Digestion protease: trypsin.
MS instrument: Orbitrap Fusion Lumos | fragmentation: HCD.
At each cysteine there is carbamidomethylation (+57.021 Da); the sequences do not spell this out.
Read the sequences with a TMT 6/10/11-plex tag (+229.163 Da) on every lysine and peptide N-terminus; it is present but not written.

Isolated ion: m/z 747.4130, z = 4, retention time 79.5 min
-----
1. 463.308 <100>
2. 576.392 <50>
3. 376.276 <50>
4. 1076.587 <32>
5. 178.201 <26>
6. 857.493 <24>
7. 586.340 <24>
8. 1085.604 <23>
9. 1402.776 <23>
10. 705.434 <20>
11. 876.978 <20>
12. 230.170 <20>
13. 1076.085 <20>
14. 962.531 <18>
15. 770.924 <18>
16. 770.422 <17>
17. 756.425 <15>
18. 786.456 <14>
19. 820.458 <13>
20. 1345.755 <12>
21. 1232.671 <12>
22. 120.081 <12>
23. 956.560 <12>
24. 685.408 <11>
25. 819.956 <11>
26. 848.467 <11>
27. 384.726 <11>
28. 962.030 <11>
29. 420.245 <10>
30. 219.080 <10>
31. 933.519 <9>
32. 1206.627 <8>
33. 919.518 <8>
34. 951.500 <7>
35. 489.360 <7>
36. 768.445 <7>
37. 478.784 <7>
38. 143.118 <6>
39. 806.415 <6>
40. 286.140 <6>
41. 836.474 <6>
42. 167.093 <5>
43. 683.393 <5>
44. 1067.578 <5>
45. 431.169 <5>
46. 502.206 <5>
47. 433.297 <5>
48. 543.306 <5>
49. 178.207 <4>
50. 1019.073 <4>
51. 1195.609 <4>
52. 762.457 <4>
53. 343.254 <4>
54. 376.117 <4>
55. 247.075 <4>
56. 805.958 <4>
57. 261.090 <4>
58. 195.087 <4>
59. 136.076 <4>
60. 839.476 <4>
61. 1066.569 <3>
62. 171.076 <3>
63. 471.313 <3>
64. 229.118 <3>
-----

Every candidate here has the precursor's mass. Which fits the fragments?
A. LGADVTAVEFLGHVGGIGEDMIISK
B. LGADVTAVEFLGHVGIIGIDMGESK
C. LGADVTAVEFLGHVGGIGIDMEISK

LGADVTAVEFLGHVGGIGIDMEISK, choice C. Looking at matched b and y ions, we get 20 for A, 16 for B and 24 for C.

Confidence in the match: 99%
What each peak is: y1 (376.276), y2 (463.308), y3 (576.392), y4 (705.434), y5 (836.474), y6 (951.500), b1 (343.254), b3 (471.313), b4 (586.340), b5 (685.408), b6 (786.456), b7 (857.493), b8 (956.560), b9 (1085.604), b10 (1232.671), b11 (1345.755), b12 (1402.776), b13(2+) (770.422), b14(2+) (819.956), b15(2+) (848.467), b16(2+) (876.978), b17(2+) (933.519), b18(2+) (962.030), b20(2+) (1076.085), b6-H2O (768.445), b7-H2O (839.476), int. GH-CO (167.093), int. GH (195.087), int. DM-CO (219.080), int. VE (229.118), int. DM (247.075), int. ME (261.090), int. ADV (286.140), int. DME (376.117), imm. F (120.081), whole tag (230.170), b13(2+)+i (770.924), b14(2+)+i (820.458), b18(2+)+i (962.531), b20(2+)+i (1076.587)